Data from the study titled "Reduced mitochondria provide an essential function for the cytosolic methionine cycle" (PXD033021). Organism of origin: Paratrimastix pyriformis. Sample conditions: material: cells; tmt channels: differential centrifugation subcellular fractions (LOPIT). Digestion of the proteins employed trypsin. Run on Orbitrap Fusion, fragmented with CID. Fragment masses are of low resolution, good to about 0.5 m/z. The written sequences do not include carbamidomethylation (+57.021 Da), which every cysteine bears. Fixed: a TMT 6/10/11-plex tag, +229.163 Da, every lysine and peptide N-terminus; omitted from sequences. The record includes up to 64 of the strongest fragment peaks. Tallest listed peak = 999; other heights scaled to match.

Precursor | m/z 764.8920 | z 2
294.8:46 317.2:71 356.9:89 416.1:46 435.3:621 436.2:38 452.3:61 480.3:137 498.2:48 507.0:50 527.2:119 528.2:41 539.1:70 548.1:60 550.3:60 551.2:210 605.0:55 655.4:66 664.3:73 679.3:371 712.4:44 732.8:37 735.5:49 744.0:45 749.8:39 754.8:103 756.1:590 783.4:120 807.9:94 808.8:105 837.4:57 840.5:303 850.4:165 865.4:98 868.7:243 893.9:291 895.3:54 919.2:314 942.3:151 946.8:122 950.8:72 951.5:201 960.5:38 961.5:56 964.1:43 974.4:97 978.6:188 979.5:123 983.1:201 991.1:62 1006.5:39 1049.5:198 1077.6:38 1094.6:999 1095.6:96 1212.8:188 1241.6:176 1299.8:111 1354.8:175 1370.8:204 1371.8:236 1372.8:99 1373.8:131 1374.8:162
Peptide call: SYAQWNDFIR (99%)
Chemical formula: C68[13C]4H102N17[15N]O19
Theoretical neutral mass: 1527.7673 Da
Precursor error: +1.4 ppm
Share of listed intensity explained: 52%
Bonds covered: 9 of 9
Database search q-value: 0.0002
Measured neutral mass: 1527.769 Da
Matched peaks:
b1 317.2
y3 435.3
y3 isotope 436.2
a2 452.3
b2 480.3
y4 550.3
b3 551.2
y5 664.3
b4 679.3
p-18(2+) 756.1
a5 837.4
y6 850.4
b5 865.4
a6 951.5
y7-18 960.5
y7 978.6
y8 1049.5
b7-17 1077.6
b7 1094.6
b7 isotope 1095.6
y9 1212.8
b8 1241.6
b9 1354.8